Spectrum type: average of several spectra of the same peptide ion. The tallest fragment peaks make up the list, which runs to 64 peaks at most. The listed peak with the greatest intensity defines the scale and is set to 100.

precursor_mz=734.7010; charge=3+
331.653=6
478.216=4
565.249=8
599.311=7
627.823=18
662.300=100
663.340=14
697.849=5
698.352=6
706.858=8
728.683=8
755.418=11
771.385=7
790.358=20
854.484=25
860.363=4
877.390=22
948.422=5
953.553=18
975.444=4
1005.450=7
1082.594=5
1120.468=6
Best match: KGVVIEEVVEDGASQPSSSER, near certain, 99%
Elemental formula: C91H152N26O37 | Explained intensity: 97% | Backbone bonds with an ion: 11 of 20 | Order taken from the database: K1-E7, S18-R21
Fragment ions: y6²⁺ 331.65, y4 478.22, y5 565.25, b11²⁺ 599.31, b12²⁺ 627.82, y6 662.30, b13²⁺ 663.34, b14-H2O²⁺ 697.85, b14-H2O²⁺ 13C 698.35, b14²⁺ 706.86, precursor-H2O³⁺ 728.68, b7 755.42, y7 790.36, b8 854.48, y8-NH3 860.36, y8 877.39, y9 948.42, b9 953.55, y10 1005.45, b10 1082.59, y11 1120.47

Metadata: The sample was prepared from Zea mays. The method of fragmentation was CID.